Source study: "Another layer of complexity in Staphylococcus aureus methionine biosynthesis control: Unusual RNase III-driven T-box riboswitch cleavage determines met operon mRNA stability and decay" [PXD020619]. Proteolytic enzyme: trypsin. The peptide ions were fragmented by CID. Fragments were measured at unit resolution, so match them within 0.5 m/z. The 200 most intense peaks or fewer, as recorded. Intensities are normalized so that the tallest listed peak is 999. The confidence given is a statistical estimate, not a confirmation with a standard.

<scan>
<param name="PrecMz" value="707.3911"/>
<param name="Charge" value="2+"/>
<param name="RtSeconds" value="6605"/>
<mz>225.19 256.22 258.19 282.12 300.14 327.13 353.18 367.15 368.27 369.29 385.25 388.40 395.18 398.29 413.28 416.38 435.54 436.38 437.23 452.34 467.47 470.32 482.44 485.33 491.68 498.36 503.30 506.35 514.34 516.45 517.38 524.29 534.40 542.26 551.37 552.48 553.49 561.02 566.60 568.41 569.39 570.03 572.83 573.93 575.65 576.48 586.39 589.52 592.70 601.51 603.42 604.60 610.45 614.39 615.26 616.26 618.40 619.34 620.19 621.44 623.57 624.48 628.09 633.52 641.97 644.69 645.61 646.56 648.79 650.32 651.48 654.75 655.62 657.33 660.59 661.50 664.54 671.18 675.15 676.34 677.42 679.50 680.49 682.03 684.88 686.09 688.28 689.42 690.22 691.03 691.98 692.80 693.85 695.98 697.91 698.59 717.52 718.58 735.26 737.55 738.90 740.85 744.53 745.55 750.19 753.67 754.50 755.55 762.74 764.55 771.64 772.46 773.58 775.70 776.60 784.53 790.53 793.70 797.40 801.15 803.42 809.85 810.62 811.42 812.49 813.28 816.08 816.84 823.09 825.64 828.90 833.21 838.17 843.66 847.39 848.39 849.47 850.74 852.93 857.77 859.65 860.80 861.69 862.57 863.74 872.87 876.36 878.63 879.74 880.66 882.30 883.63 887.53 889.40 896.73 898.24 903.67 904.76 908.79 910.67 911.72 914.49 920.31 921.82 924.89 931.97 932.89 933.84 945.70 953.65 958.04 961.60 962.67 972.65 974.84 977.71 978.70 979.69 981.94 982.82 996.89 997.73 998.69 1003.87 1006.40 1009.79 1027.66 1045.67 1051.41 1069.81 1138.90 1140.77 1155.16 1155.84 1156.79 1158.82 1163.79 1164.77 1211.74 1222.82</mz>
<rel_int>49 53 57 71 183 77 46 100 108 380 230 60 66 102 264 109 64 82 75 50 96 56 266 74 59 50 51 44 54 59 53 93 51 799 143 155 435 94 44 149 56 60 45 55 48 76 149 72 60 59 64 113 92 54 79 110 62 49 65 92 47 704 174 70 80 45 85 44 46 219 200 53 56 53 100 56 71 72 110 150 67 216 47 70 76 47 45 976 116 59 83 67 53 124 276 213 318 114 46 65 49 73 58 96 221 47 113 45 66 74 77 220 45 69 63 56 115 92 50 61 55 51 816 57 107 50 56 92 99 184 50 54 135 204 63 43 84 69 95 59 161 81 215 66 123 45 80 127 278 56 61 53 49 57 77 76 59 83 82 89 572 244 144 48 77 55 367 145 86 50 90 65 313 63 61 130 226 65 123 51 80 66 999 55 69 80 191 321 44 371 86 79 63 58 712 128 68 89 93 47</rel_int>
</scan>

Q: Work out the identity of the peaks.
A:
256.22 → y2
369.29 → y3
482.44 → y4
553.49 → y5
624.48 → y6
810.62 → y7
911.72 → y8
998.69 → y9
1069.81 → y10
1156.79 → y11
258.19 → b3
416.38 → b5
503.30 → b6
790.53 → b8
1045.67 → b11
1158.82 → b12
398.29 → b5-18
485.33 → b6-18
586.39 → b7-18
772.46 → b8-18
1027.66 → b11-18
1140.77 → b12-18
1211.74 → b13-18
698.59 → precursor-18(2+)
773.58 → b8-18 iso1
811.42 → y7 iso1

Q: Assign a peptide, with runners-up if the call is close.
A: TGVSASTWAAIIAR(+10), very high, 99%

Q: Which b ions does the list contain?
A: b3, b5, b6, b8, b11 and b12.

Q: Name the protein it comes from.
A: Probable transglycosylase IsaA (isaA, A6QK59), residues 169 to 182.

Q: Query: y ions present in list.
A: y2, y3, y4, y5, y6, y7, y8, y9, y10 and y11.